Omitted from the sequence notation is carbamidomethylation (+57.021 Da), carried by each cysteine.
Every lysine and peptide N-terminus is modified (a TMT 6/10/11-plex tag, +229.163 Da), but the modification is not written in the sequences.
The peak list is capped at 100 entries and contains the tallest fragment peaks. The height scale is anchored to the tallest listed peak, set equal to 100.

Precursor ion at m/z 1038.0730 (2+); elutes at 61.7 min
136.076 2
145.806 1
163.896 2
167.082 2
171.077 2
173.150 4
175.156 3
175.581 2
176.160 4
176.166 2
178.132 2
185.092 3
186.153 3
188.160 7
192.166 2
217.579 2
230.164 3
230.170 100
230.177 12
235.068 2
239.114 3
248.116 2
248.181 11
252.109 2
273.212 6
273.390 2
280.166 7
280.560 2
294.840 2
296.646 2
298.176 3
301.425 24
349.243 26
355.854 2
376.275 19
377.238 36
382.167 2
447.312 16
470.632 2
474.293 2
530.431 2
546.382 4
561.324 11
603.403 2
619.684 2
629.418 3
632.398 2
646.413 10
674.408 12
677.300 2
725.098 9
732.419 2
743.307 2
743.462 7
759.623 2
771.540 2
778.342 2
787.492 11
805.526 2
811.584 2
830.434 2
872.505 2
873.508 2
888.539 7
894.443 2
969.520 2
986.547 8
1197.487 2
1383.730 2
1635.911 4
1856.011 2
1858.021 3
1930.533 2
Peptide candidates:
* FPSLLTHNENM(+15.99)VAK (prob. 0.99)
PTMs: oxidation on M11 | Chemical formula: C87[13C]8H153N21[15N]2O26S | Error: +1.3 ppm | Cleavages seen: 9 of 13 | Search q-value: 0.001 | Protein match: Large ribosomal subunit protein uL1 (Rpl10a, P53026) | Residues: 134-147 | Order taken from the database: H7-M11
Peak assignments: 230.170 (tag ion), 377.238 (b1), 349.243 (a1), 376.275 (y1), 447.312 (y2), 674.408 (b4), 561.324 (b3), 787.492 (b5), 646.413 (a4), 986.547 (y7-64), 888.539 (b6), 743.462 (y5-64), 280.166 (internal-PSL-18), 546.382 (y3), 629.418 (y4-64), 298.176 (internal-PSL), 873.508 (y6-64 13C), 872.505 (y6-64), 1383.730 (y10-18), 474.293 (b2)

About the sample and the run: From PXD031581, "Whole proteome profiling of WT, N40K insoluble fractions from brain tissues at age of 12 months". The sample material stems from Mus musculus. Conditions of this sample: run type: fraction series; material: hippocampus; time: 12 months of age; extract: RIPA-insoluble fraction (8 M urea, 2% SDS); tmt mix: wild type and N40K transgenic; fraction: 32. Enzyme used for proteolysis: trypsin. Fragmentation by HCD; spectra measured on Q Exactive HF.